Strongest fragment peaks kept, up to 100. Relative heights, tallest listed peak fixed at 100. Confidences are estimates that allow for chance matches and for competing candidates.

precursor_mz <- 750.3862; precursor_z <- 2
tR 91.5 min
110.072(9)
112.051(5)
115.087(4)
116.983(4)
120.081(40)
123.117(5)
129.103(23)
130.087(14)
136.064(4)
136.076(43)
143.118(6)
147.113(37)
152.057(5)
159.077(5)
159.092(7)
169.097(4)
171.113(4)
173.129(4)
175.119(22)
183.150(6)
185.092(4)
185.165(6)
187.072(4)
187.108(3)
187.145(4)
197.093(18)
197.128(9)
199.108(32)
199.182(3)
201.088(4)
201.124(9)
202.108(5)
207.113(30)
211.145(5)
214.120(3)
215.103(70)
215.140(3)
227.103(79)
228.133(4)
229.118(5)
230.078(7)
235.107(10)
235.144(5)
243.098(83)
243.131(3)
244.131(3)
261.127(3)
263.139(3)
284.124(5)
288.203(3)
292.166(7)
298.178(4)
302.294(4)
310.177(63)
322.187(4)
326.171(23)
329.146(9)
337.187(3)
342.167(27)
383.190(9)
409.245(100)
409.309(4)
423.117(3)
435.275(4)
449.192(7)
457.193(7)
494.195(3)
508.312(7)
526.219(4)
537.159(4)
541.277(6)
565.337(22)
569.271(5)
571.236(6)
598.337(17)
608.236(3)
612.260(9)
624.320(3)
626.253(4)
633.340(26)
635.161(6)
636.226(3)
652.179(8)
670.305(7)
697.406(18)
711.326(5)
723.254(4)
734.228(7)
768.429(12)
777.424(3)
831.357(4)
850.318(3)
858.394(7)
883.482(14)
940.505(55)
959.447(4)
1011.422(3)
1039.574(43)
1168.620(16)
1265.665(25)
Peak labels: [(120.08, "immonium F"), (136.08, "immonium Y"), (159.09, "immonium W"), (175.12, "y1"), (207.11, "a2"), (235.11, "b2"), (322.19, "y2"), (326.17, "int(PEV)"), (383.19, "int(PEVG)"), (435.28, "y3"), (569.27, "int(PEVGW)"), (598.34, "y4"), (633.34, "y10 2+"), (697.41, "y5"), (883.48, "y6"), (940.51, "y7"), (1039.57, "y8"), (1168.62, "y9"), (1265.67, "y10")]
Interpretation: AYPEVGWVYLFR (very strong, 99%)
Modifications: none
Monoisotopic mass: 1498.7609 Da
Precursor error: -2.0 ppm
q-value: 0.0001
Measured neutral mass: 1498.758 Da

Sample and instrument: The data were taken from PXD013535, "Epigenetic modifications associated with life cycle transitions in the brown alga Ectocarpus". Organism of origin: Ectocarpus siliculosus. Cleaved with trypsin. Measured on Q Exactive HF-X (HCD).